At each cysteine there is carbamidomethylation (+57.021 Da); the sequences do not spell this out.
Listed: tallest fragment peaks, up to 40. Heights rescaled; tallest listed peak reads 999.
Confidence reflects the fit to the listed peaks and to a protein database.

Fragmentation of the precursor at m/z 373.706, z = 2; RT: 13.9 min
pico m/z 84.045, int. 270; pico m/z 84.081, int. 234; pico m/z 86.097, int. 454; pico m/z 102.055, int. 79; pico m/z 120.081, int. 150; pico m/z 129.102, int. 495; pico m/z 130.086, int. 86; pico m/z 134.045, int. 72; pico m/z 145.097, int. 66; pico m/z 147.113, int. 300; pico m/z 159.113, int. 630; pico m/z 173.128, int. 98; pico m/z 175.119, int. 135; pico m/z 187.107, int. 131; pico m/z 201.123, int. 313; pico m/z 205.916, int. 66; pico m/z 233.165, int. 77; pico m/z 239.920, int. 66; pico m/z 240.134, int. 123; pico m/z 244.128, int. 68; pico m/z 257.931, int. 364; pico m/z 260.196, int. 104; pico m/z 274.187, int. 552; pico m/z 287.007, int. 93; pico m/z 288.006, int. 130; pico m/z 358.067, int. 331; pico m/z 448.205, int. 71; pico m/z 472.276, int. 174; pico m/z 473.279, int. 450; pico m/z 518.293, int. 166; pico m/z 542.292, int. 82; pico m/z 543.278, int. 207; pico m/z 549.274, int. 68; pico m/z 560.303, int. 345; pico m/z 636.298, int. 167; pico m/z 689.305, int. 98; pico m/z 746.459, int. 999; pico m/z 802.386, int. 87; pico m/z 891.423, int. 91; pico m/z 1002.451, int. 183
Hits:
  SVQDGLK: 0.90
Modifications: none; Monoisotopic mass: 745.3970 Da; Share of listed intensity explained: 38%; Precursor neutral mass: 745.397 Da; Order taken from the database: S1-V2, Q3-G5
Peak labels: 84.045 immonium Q-NH3; 84.081 immonium K-NH3; 86.097 immonium L/I; 129.102 y1-H2O; 130.086 y1-NH3; 147.113 y1; 159.113 a2; 187.107 b2; 260.196 y2; 542.292 y5-H2O; 543.278 y5-NH3; 560.303 y5

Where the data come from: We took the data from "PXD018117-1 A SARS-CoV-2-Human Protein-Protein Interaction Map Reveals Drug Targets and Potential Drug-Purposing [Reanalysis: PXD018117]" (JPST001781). Proteolytic enzyme: trypsin. Instrument used: Q Exactive Plus.